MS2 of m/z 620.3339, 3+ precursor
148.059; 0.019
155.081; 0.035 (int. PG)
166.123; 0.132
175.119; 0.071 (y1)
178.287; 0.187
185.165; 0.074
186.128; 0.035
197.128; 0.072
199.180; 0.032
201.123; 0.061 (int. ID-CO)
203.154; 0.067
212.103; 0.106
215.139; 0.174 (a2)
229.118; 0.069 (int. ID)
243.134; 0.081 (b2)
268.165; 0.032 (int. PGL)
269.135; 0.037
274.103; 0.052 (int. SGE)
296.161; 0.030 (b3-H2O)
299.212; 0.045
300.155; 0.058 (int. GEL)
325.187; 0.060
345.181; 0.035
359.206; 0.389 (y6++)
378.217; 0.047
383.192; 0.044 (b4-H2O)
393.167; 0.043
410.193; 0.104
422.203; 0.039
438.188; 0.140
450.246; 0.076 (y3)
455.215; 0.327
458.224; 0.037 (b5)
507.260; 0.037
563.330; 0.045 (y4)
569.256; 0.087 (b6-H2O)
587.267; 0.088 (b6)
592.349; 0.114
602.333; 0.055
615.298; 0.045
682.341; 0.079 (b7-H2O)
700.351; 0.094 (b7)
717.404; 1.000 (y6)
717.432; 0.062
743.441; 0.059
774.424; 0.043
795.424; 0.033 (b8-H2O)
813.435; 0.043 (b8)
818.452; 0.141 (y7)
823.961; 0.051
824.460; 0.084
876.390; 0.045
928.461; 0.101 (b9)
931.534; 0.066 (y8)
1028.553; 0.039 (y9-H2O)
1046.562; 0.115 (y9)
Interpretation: ELASGELIDLTPGLFQR [almost certain, 99%]
Chemical formula: C83H135N21O27
Error: -2.0 ppm
Share of listed intensity explained: 59%
Backbone bonds with an ion: 11 of 16
Source protein: HTH-type transcriptional regulator ArgP (argP, P0A8S3)
Protein positions: 248-264

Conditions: Sample organism: Escherichia coli. The sample: run type: fraction series; strain: K12; material: affinity pull-down eluate from cell lysate; genotype: SPA-tagged yacL; treatment: anti-FLAG pull-down, bait YacL; extract: sulfo-SDA crosslinked tryptic peptides, peptide size exclusion fraction; fraction: SEC fraction 08. The enzyme used for digestion was trypsin. Instrument used: Orbitrap Fusion Lumos.